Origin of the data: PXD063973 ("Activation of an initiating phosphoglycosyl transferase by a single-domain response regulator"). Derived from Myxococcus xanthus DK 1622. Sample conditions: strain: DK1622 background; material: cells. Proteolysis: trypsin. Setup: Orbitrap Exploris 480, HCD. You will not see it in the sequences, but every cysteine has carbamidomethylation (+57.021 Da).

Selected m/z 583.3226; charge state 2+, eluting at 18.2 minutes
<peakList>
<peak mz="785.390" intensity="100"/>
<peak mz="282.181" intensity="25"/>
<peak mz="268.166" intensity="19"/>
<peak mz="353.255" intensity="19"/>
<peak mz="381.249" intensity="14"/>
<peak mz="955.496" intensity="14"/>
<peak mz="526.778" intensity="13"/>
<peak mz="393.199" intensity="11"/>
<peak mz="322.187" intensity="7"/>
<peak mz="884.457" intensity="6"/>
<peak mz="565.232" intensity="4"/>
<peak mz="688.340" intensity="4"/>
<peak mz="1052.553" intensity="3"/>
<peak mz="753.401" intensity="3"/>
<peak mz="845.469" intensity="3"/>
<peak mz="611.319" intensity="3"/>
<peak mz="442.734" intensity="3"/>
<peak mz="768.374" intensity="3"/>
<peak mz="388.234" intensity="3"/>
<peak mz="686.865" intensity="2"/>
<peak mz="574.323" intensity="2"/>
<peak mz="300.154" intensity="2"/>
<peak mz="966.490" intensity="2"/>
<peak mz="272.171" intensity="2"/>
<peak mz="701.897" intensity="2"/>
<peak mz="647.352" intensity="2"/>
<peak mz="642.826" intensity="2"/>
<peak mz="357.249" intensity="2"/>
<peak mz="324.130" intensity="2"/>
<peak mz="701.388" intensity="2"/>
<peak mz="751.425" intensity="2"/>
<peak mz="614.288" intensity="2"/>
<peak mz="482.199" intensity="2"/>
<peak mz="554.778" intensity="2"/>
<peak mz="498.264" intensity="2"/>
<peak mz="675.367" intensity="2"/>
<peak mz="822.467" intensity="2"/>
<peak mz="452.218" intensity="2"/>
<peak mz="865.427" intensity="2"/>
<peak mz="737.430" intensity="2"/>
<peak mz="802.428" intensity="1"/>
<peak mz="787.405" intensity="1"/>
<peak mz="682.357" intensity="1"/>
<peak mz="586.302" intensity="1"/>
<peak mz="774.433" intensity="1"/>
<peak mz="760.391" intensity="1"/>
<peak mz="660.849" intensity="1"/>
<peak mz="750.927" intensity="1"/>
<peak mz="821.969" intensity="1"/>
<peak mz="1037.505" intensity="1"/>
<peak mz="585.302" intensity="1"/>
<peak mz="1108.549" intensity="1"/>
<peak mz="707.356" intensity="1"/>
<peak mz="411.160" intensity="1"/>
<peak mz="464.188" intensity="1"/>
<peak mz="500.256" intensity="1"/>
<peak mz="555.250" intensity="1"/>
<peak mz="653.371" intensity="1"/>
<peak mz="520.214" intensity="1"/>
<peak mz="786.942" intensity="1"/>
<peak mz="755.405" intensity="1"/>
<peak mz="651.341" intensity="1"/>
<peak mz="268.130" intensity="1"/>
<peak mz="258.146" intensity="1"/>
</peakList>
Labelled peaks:
  388.234 y4
  688.340 y7
  785.390 y8
  393.199 y8(2+)
  884.457 y9
  442.734 y9(2+)
  955.496 y10
  1052.553 y11
  526.778 y11(2+)
  282.181 b3
  381.249 b4
  614.288 y6-17
  353.255 a4
  268.166 int PAV
Assignment: LPAVPGNEGVGR (very strong, 99%)
PTMs: none
Chemical formula: C50H84N16O16
Theoretical neutral mass: 1164.6251 Da
Precursor error: +4.7 ppm
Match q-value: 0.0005
Protein: enoyl-[acyl-carrier-protein] reductase (MXAN_0845, Q1DE16)
Species: Myxococcus xanthus